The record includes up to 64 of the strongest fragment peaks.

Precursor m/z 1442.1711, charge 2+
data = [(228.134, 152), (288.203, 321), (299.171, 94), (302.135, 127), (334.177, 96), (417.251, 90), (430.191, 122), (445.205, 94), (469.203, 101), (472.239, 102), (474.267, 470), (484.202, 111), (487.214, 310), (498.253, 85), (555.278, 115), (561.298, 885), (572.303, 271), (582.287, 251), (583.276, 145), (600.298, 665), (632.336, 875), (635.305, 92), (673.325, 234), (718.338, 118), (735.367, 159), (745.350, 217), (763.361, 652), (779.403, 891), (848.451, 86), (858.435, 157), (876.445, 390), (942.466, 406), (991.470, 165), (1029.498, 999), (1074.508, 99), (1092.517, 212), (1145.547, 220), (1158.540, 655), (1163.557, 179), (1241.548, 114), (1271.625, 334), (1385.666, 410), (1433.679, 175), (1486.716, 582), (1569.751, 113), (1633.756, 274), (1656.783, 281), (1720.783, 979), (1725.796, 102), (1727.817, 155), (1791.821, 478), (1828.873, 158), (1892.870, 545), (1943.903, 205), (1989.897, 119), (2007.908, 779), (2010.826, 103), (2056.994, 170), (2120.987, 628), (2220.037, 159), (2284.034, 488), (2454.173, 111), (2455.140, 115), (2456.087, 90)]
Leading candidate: SDVQGLYLDTASM[Oxidation]TNLESYFASGELR
How sure: high
Not ruled out: -
Formula: C124H191N31O46S | Monoisotopic mass: 2882.3280 Da | Intensity explained: 90% | Backbone bonds with an ion: 21 of 25 | Measured neutral mass: 2882.328 Da | Residues whose order the peaks leave open: S1-V3, G23-E24, L25-R26
Assignments:
| m/z | ion |
|---|---|
| 288.203 | y2 |
| 474.267 | y4 |
| 561.298 | y5 |
| 632.336 | y6 |
| 779.403 | y7 |
| 942.466 | y8 |
| 1029.498 | y9 |
| 1158.540 | y10 |
| 1271.625 | y11 |
| 1385.666 | y12 |
| 1486.716 | y13 |
| 1633.756 | y14 |
| 1720.783 | y15 |
| 1791.821 | y16 |
| 1892.870 | y17 |
| 2007.908 | y18 |
| 2120.987 | y19 |
| 2284.034 | y20 |
| 302.135 | b3 |
| 430.191 | b4 |
| 487.214 | b5 |
| 600.298 | b6 |
| 763.361 | b7 |
| 876.445 | b8 |
| 991.470 | b9 |
| 1092.517 | b10 |
| 1163.557 | b11 |
| 1725.796 | b16 |
| 1569.751 | y14-CH4SO |
| 1656.783 | y15-CH4SO |
| 1727.817 | y16-CH4SO |
| 1828.873 | y17-CH4SO |
| 1943.903 | y18-CH4SO |
| 1989.897 | y18-H2O |
| 2220.037 | y20-CH4SO |
| 469.203 | b5-H2O |
| 582.287 | b6-H2O |
| 583.276 | b6-NH3 |
| 745.350 | b7-H2O |
| 858.435 | b8-H2O |
| 1074.508 | b10-H2O |
| 1145.547 | b11-H2O |
| 572.303 | a6 |
| 735.367 | a7 |
| 848.451 | a8 |
| 228.134 | internal-VQ |
| 299.171 | internal-QGL |
| 334.177 | internal-GLY |

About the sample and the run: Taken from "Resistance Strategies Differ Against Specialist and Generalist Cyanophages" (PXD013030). Conditions of this sample: organism: Synechococcus; treatment: cyanophage infection. The sample was digested using trypsin. Acquisition: HCD on Q Exactive.